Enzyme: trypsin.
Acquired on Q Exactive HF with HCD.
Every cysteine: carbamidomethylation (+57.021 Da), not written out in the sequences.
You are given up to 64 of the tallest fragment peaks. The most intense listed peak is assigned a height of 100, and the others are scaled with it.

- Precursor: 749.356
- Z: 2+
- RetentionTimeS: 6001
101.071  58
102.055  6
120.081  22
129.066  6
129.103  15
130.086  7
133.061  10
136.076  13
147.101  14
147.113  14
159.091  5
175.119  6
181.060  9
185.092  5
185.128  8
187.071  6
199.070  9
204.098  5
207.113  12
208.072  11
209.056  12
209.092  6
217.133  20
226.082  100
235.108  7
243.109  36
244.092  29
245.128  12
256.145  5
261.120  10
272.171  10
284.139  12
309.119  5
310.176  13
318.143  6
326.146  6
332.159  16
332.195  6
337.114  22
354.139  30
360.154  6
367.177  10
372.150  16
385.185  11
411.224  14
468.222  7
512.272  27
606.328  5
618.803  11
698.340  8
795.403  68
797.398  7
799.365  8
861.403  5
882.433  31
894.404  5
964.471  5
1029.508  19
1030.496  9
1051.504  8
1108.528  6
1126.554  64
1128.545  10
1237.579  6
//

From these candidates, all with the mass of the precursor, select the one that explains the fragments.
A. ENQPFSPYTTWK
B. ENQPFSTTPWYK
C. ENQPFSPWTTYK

C = ENQPFSPWTTYK.

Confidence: confident, 99%
Marked peaks: [(101.071, "immonium Q"), (102.055, "a(1)"), (120.081, "immonium F"), (129.103, "y(1)-H2O"), (130.086, "y(1)-NH3"), (136.076, "immonium Y"), (147.113, "y(1)"), (159.091, "immonium W"), (185.092, "SP internal"), (207.113, "FS-CO internal"), (217.133, "PF-CO internal"), (226.082, "b(2)-H2O"), (235.108, "FS internal"), (243.109, "NQ internal"), (244.092, "b(2)"), (245.128, "PF internal"), (256.145, "PW-CO internal"), (284.139, "PW internal"), (310.176, "y(2)"), (332.159, "PFS internal"), (354.139, "b(3)-H2O"), (367.177, "PWT-H2O internal"), (372.150, "b(3)"), (385.185, "PWT internal"), (411.224, "y(3)"), (512.272, "y(4)"), (618.803, "y(10)-H2O++"), (795.403, "y(6)"), (882.433, "y(7)"), (1029.508, "y(8)"), (1126.554, "y(9)"), (1237.579, "y(10)-NH3")]